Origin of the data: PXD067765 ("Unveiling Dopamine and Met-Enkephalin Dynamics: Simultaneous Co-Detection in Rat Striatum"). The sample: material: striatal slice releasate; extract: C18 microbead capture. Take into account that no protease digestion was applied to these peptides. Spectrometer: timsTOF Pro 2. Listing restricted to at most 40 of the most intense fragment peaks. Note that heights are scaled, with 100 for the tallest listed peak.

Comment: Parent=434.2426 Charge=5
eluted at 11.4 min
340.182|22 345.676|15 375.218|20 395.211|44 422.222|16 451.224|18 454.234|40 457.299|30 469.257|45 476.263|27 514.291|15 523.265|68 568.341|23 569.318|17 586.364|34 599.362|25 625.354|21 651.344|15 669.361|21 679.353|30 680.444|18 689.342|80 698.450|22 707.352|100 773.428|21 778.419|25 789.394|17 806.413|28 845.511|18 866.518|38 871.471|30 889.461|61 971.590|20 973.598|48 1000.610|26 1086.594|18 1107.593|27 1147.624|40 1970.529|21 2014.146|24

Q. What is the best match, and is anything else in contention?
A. {"THRQPSVTISSKIQKTKVE": "almost certain"}

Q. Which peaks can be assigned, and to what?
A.
345.676: b(6)-NH3++
375.218: y(3)+
395.211: b(3)+
422.222: internal HRQ
454.234: b(8)++
457.299: internal KTKV
476.263: y(4)+
523.265: b(4)+
586.364: y(5)-H2O+
679.353: a(6)+
689.342: b(6)-H2O+
707.352: b(6)+
773.428: b(14)-H2O++
778.419: a(7)+
789.394: b(7)-NH3+
806.413: b(7)+
845.511: y(7)+
889.461: b(8)-H2O+
973.598: y(8)+
1107.593: b(10)+
1147.624: y(10)+

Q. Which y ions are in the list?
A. y3, y4, y7, y8 and y10.

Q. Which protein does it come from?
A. Neurofilament medium polypeptide (Nefm, P12839), residues 424 to 442.

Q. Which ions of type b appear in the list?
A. b3, b4, b6, b7, b8 and b10.

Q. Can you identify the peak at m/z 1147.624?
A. m/z 1147.624 is assigned as y(10)+, that is, the last 10 residues (SSKIQKTKVE), charge 1+.